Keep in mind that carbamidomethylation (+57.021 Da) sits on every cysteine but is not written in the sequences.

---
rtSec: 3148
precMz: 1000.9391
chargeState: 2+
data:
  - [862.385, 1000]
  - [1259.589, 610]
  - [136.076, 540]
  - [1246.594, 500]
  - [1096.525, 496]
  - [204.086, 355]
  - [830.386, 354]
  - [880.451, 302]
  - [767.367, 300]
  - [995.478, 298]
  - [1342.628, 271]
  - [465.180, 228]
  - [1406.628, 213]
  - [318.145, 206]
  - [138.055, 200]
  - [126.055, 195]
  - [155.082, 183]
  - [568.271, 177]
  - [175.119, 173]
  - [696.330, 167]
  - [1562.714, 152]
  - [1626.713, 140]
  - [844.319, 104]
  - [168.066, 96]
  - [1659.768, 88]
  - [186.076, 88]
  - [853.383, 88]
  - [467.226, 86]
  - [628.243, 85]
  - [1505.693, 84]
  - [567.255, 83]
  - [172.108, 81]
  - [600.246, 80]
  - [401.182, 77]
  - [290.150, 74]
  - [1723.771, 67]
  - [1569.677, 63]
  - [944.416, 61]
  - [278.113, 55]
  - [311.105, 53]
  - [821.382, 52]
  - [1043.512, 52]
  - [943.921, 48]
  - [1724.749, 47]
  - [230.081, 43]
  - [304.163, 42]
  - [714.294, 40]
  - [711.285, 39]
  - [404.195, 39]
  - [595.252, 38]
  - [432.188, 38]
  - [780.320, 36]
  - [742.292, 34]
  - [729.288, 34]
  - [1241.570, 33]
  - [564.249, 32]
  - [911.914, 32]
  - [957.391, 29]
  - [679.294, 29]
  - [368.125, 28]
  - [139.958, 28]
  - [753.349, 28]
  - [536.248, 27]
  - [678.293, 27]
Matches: {"GGYPGYM(+15.99)YTDLAQTYER": "99%"}
Monoisotopic mass: 1999.8622 Da
Mass error: +0.7 ppm
Explained intensity: 75%
Measured neutral mass: 1999.864 Da
Peak annotations:
862.385: y14 2+
1259.589: y10
136.076: imm(Y)
1096.525: y9
830.386: y14-CH4SO 2+
880.451: y7
767.367: y6
995.478: y8
1342.628: y11-CH4SO
465.180: int(PGYM(+15.99))
1406.628: y11
318.145: int(GYP)
155.082: int(PG)
568.271: y4
175.119: y1
696.330: y5
1562.714: y13-CH4SO
1626.713: y13
1659.768: y14-CH4SO
853.383: y14-H2O 2+
467.226: y3
628.243: int(PGYM(+15.99)Y)
1505.693: y12-CH4SO
567.255: a6
1723.771: y14
1569.677: y12
944.416: y15 2+ 13C
278.113: b3
311.105: int(YM(+15.99))
943.921: y15 2+
304.163: y2
714.294: a7
404.195: a5
595.252: b6
432.188: b5
742.292: b7
729.288: int(PGYM(+15.99)YT)
1241.570: y10-H2O
911.914: y15-CH4SO 2+
368.125: int(GYM(+15.99))
678.293: b7-CH4SO

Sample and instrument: Recorded for this sample: organism: Metallosphaera javensis; material: whole cells; treatment: none (host monoculture). The peptides come from proteins digested with trypsin. MS instrument: Orbitrap Exploris 480 | fragmentation: HCD.